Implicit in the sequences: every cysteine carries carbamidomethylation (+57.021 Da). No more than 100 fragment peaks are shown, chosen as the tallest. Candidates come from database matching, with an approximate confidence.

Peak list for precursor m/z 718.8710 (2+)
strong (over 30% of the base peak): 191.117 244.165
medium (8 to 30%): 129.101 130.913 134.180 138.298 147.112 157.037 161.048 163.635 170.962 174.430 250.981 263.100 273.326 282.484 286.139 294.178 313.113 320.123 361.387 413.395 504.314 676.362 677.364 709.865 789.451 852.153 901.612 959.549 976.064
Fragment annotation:
- y1-H2O, 129.10
- y1, 147.11
- a2, 191.12
- y2, 244.17
- internal-FD, 263.10
- internal-IGD, 286.14
- internal-FDG, 320.12
- y4, 504.31
- y6, 676.36
- prec-H2O(2+), 709.87
- y7, 789.45
- y9, 959.55
Peptide call: AFDGSAVIGDFLPK (good)
Modified residues: none | Calculated monoisotopic mass: 1435.7347 Da | Explained intensity: 58% | Bond coverage: 6 of 13 | Protein: Fumarylacetoacetate (FAA) hydrolase (Fjoh_4986, A5F9Y5) | Order not fixed by the main ion series: A1-S5, A6-V7, G9-D10, F11-L12

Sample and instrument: Sample source (organism): Flavobacterium johnsoniae UW101. Sample details: strain: UW101; material: soluble fraction; extract: SDS-PAGE gel bands, trypsin digest. The protease here was trypsin. What were the spectra measured on? Orbitrap Fusion Lumos.